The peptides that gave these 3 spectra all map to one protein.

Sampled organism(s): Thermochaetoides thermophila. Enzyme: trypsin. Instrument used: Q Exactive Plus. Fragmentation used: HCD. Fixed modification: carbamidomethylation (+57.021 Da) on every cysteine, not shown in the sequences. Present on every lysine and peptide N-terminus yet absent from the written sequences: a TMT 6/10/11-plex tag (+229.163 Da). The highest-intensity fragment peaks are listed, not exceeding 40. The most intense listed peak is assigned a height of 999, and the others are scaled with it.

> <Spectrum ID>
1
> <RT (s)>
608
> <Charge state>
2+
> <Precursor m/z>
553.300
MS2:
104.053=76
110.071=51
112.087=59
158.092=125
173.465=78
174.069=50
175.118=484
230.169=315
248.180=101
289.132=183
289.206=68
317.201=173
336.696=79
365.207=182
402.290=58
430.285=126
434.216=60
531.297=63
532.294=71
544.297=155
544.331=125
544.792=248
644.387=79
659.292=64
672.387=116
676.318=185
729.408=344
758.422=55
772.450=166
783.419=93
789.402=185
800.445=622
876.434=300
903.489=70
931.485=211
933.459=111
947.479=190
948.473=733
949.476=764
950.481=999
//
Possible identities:
1. SINQGAMR, 99%
Annotation:
b6+ 800.445
y1+ 175.118
b5+ 729.408
intact tag 230.169
prec-NH3++ 544.792
b7+ 931.485
y6+ 676.318
y7+ 789.402
y2-NH3+ 289.132
b1+ 317.201
a6+ 772.450
prec-H2O++ 544.297
b2+ 430.285
b3+ 544.331
y1-NH3+ 158.092
b4+ 672.387
b6-NH3+ 783.419
a4+ 644.387
Imm-M 104.053
a7+ 903.489
a1+ 289.206
y6-NH3+ 659.292
y4+ 434.216
Imm-R-NH3 112.087
a2+ 402.290

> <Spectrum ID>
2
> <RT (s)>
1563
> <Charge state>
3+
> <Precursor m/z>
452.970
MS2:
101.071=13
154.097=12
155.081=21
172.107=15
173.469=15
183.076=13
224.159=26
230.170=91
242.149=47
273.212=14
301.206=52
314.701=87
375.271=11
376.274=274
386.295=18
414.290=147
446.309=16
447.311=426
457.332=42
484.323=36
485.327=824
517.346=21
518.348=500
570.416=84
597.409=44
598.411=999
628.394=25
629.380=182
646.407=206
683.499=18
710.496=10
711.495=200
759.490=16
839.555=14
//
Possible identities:
1. ALAIIQAAK, 99%
Annotation:
b4+ 598.411
b3+ 485.327
y3+ 518.348
y2+ 447.311
y1+ 376.274
y4+ 646.407
b5+ 711.495
y4-NH3+ 629.380
b2+ 414.290
intact tag 230.170
a4+ 570.416
b1+ 301.206
int. IQ 242.149
a3+ 457.332
y2++ 224.159
y4-H2O+ 628.394
a2+ 386.295
a5+ 683.499
y5+ 759.490
b6+ 839.555
a1+ 273.212
Imm-Q 101.071

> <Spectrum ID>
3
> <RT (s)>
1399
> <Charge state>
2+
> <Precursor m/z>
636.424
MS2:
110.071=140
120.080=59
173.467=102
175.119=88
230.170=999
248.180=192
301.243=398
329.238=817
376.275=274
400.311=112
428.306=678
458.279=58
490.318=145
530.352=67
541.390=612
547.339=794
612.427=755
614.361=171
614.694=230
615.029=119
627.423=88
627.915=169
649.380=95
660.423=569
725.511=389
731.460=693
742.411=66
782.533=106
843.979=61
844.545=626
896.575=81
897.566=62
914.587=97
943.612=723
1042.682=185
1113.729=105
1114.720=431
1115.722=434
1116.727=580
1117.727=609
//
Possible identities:
1. VVLAIGNK, 99%
Annotation:
intact tag 230.170
b1+ 329.238
y3+ 547.339
b4+ 612.427
y7+ 943.612
y5+ 731.460
b2+ 428.306
y6+ 844.545
b3+ 541.390
y4+ 660.423
a1+ 301.243
b5+ 725.511
y1+ 376.275
prec-NH3++ 627.915
y2+ 490.318
a2+ 400.311
b6+ 782.533
prec-H2O++ 627.423
b7+ 896.575

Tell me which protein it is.
Nucleolar protein 56 (CTHT_0018510, G0S2U4, Chaetomium thermophilum).

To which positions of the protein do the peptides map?
SINQGAMR (190-197), VVLAIGNK (222-229), ALAIIQAAK (251-259).

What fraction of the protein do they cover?
The coverage comes to 25 of 523 residues, or 5%.